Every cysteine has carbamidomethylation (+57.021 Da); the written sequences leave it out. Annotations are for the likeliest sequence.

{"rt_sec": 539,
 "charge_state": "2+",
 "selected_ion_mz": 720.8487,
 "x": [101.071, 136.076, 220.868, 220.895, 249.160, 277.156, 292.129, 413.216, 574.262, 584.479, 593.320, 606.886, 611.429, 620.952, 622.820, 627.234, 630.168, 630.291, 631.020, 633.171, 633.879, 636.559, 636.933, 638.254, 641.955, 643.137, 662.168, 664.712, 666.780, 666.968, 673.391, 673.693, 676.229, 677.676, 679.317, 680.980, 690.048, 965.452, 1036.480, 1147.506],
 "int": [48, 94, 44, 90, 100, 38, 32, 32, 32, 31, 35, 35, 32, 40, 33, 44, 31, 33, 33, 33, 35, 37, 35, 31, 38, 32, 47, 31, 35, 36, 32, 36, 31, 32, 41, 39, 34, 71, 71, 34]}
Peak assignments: a2 = 249.160, immonium Y = 136.076, y8 = 965.452, y9 = 1036.480, immonium Q = 101.071, y5 = 679.317, b2 = 277.156, y3 = 413.216
Likeliest peptide: LYQASAQHEHEK, probability 90%
Modifications: none
Elemental formula: C62H93N19O21
Precursor error: +2.4 ppm
Matched intensity: 30%
Cleavages seen: 5 of 11
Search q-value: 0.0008
Protein: Erythrocyte membrane-associated antigen (PF3D7_0703500, Q8IC35)
Organism: Plasmodium falciparum
Order taken from the database: L1-Y2, S5-Q7, H8-E9, H10-K12

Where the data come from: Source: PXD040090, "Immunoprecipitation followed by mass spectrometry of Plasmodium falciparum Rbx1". Source species: Plasmodium falciparum 3D7. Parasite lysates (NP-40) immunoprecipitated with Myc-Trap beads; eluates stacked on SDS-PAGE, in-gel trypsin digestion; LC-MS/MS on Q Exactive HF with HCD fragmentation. Sample details: treatment: Myc-Trap immunoprecipitation; extract: anti-Myc immunoprecipitate eluate. Protease: trypsin. Instrument and fragmentation method: Q Exactive HF, HCD.